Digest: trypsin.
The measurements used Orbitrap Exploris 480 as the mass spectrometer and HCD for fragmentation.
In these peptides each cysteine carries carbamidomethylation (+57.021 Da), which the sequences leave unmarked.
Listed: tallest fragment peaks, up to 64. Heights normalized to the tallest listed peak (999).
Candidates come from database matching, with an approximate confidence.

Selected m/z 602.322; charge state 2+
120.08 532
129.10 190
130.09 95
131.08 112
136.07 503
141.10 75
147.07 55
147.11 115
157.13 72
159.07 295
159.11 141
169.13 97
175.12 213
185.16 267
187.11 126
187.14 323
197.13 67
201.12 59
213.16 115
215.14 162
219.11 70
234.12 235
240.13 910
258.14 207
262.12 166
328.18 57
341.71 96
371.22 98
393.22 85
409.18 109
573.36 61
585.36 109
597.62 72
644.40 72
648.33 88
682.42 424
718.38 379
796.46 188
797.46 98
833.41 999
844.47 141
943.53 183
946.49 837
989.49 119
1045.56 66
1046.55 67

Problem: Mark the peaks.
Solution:
175.12 → y1 +R
393.22 → y3 +FA
718.38 → y6 +DPL
833.41 → y7 +D
946.49 → y8 +L
1045.56 → y9 +V
159.07 → b2 +AS
258.14 → b3 +V
371.22 → b4 +L
240.13 → b3-H2O
131.08 → a2
159.11 → int. SV-CO
185.16 → int. VL-CO
187.11 → int. SV
213.16 → int. VL
219.11 → int. FA
120.08 → imm(F)

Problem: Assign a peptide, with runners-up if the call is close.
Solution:
- ASVLDDPLFAR (0.99)